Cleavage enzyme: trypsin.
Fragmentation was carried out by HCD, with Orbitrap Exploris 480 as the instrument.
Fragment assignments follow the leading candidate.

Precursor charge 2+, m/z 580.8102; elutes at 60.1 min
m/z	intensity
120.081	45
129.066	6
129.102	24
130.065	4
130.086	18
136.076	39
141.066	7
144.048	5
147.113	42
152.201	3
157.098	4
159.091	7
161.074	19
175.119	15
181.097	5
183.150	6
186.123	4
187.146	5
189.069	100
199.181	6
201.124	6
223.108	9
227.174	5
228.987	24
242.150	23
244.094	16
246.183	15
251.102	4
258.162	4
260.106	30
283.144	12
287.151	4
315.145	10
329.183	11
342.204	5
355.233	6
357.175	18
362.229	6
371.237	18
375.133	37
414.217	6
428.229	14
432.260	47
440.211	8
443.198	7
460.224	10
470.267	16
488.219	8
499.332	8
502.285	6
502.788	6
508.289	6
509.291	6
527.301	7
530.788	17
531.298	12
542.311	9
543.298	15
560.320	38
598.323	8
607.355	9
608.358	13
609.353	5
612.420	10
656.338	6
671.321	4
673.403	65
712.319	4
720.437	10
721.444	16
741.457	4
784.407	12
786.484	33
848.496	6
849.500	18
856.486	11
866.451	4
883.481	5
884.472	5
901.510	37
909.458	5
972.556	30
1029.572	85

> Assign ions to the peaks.
y1 147.113; y2 246.183; y3 432.260; y4 560.320; y5 673.403; y6 786.484; y7 901.510; y8 972.556; y9 1029.572; b2 189.069; b3 260.106; b4 375.133; b5 488.219; y1-H2O 129.102; y1-NH3 130.086; y4-H2O 542.311; y4-NH3 543.298; a2 161.074; a5 460.224; int. GA 129.066; int. II-CO 199.181; int. II 227.174; int. IQ 242.150; int. GAN(deam) 244.094; int. QW-CO 287.151; int. QW 315.145; int. N(deam)II 342.204; int. IIQ 355.233; int. GAN(deam)I 357.175; int. IQW 428.229; int. IQWV 527.301; Imm-W 159.091

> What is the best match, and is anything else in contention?
MGAN(deam)IIQWVK
ID confidence: near certain, 99%
Not ruled out: none found

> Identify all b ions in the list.
b2, b3, b4 and b5.